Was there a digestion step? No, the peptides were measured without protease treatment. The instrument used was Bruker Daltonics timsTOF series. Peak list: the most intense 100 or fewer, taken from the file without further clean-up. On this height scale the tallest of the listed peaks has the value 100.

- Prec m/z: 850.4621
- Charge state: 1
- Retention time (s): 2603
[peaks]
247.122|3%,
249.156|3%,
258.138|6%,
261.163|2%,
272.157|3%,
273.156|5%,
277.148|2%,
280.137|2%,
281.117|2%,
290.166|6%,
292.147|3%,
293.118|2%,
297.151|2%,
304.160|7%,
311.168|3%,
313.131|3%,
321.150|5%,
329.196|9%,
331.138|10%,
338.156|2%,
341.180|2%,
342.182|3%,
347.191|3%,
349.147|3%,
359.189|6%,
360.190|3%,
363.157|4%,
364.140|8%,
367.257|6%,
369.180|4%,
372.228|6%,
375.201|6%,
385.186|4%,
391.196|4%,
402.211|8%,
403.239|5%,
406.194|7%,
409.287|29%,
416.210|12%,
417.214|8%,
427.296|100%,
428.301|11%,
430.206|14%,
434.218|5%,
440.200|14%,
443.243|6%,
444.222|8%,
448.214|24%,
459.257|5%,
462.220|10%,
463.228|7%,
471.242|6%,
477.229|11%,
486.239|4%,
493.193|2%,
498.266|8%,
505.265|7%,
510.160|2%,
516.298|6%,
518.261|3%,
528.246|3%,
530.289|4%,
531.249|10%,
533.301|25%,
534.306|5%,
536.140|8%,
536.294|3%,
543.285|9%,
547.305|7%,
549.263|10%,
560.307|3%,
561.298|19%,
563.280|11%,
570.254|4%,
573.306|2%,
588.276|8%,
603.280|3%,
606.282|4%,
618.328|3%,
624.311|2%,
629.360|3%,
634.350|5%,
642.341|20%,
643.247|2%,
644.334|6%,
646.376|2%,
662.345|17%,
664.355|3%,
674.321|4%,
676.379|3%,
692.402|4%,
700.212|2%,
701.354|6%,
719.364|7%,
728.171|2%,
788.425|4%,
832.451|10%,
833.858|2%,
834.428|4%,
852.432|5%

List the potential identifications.
1. GFVSGITGI, 99%

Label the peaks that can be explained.
internal SGI at 258.138 | y3-H2O at 272.157 | y3 at 290.166 | b3 at 304.160 | internal SGIT at 359.189 | internal SGIT isotope at 360.190 | b4 at 391.196 | y4 at 403.239 | b5-H2O at 430.206 | b5 at 448.214 | a6 at 533.301 | a6 isotope at 534.306 | b6-H2O at 543.285 | y6 at 547.305 | b6 at 561.298 | a7 at 634.350 | b7-H2O at 644.334 | y7 at 646.376 | b7 at 662.345 | b8-H2O at 701.354 | b8 at 719.364 | prec-H2O at 832.451

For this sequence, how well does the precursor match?
Using the theoretical m/z of 850.4669, one obtains an error of -5.6 ppm.

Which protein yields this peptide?
Intermembrane lipid transfer protein VPS13A (VPS13A, Q96RL7), residues 2970 to 2978.

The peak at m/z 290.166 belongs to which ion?
The peak at m/z 290.166 is the ion y3, which here means the last 3 residues (TGI), charge 1+.